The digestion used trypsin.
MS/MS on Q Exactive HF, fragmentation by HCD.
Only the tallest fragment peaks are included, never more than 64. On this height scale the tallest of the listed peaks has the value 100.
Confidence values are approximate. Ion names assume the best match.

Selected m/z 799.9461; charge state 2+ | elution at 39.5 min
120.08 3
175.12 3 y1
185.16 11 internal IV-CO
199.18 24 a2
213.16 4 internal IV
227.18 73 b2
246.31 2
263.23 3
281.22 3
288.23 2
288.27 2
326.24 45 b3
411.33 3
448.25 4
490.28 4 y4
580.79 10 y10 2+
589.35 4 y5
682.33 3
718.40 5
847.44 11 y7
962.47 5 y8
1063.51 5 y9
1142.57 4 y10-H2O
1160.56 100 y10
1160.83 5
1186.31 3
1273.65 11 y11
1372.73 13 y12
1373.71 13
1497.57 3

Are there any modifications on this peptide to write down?
Nope.

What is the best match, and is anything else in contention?
1. IIVIPTDEEVMIAR (0.99)